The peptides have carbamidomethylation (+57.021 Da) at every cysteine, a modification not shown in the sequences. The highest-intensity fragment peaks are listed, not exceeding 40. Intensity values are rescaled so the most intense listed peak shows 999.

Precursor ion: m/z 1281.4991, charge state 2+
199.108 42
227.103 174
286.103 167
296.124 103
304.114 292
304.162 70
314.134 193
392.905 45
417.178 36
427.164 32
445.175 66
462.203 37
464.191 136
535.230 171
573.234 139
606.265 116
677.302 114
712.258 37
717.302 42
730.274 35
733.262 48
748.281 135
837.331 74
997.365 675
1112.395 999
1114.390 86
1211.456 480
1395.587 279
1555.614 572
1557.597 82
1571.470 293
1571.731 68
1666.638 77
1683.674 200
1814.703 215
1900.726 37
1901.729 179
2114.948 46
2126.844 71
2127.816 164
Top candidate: STDMPESMQCIAVDCCAAACER (confidence 0.99)
PTMs: only the fixed ones
Calculated mass: 2560.9783 Da
Error: +2.1 ppm
Intensity explained: 87%
Cleavages seen: 16 of 21
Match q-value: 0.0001
Protein's organism: Schistosoma mansoni
Precursor neutral mass: 2560.984 Da
Order not shown by the fragments: S1-D3, P5-E6, I11-A12, E21-R22
Peak annotations: 199.108 [internal-PE-CO], 227.103 [internal-PE], 286.103 [b3-H2O], 296.124 [internal-PES-H2O], 304.114 [b3], 304.162 [y2], 314.134 [internal-PES], 445.175 [internal-TDMP], 464.191 [y3], 535.230 [y4], 573.234 [internal-PESMQ], 606.265 [y5], 677.302 [y6], 730.274 [b7-H2O], 733.262 [internal-PESMQC], 748.281 [b7], 837.331 [y7], 997.365 [y8], 1112.395 [y9], 1211.456 [y10], 1395.587 [y12], 1555.614 [y13], 1666.638 [y14-NH3], 1683.674 [y14], 1814.703 [y15], 1901.729 [y16], 2127.816 [y18]

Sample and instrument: Species: Schistosoma mansoni. The sample: material: esophageal fragment; time: adult, 45 days after mouse infection. Digestion of the proteins employed trypsin.